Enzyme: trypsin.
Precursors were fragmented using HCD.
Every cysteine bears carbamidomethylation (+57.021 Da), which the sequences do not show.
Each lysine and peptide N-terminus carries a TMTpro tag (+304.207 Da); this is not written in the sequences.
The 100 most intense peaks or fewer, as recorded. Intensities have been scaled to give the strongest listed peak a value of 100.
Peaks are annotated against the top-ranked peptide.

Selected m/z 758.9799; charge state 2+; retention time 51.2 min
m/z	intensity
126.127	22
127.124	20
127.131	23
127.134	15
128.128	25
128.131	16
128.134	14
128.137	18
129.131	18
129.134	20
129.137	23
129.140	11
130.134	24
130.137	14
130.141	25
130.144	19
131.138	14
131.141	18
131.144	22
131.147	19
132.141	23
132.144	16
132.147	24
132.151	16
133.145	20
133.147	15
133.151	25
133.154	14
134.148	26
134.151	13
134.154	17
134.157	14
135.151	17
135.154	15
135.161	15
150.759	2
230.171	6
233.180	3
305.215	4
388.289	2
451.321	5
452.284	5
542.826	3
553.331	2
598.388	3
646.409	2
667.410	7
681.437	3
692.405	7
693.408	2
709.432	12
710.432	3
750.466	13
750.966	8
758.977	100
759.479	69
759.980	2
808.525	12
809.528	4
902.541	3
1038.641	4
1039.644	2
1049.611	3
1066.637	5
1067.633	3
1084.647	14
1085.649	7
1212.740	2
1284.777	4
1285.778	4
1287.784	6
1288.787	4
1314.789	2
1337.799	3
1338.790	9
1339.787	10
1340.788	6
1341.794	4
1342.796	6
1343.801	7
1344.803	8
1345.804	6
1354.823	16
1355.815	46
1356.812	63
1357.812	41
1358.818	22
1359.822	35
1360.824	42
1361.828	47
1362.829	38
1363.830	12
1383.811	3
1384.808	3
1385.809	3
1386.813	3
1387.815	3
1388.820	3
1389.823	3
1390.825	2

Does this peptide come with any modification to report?
No, none to report.

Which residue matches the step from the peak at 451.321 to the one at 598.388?
Difference 147.067, in line with phenylalanine (F) (residue mass 147.068).

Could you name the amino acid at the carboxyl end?
K, that is, lysine.

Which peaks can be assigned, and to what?
126.127: reporter ion, 127.124: reporter ion, 127.131: reporter ion, 127.134: reporter ion, 128.128: reporter ion, 128.131: reporter ion, 128.134: reporter ion, 128.137: reporter ion, 129.131: reporter ion, 129.134: reporter ion, 129.137: reporter ion, 129.140: reporter ion, 130.134: reporter ion, 130.137: reporter ion, 130.141: reporter ion, 130.144: reporter ion, 131.138: reporter ion, 131.141: reporter ion, 131.144: reporter ion, 131.147: reporter ion, 132.141: reporter ion, 132.144: reporter ion, 132.147: reporter ion, 132.151: reporter ion, 133.145: reporter ion, 133.147: reporter ion, 133.151: reporter ion, 133.154: reporter ion, 134.148: reporter ion, 134.151: reporter ion, 134.154: reporter ion, 134.157: reporter ion, 135.151: reporter ion, 135.154: reporter ion, 135.161: reporter ion, 305.215: cleaved tag, 451.321: y1+, 452.284: b1+, 553.331: b2+, 598.388: y2+, 681.437: a3+, 692.405: b3-NH3+, 693.408: b3-NH3+ iso1, 709.432: b3+, 710.432: b3+ iso1, 750.466: p-NH3++, 750.966: p-NH3++ iso1, 758.977: p++, 759.479: p++ iso1, 759.980: p++ iso2, 808.525: y4+, 809.528: y4+ iso1, 902.541: b5-NH3+, 1038.641: a6+, 1039.644: a6+ iso1, 1049.611: b6-NH3+, 1066.637: b6+, 1067.633: b6+ iso1

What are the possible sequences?
FTRPLFK
Estimated confidence: 99%
Could also be: none found

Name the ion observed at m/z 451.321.
m/z 451.321, ion y1+, the last residue (K), charge 1+.

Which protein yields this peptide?
Leukotriene A-4 hydrolase (LTA4H, P09960), residues 567 to 573.

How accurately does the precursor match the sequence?
From the calculated m/z, 758.9784, an error of +2.0 ppm follows.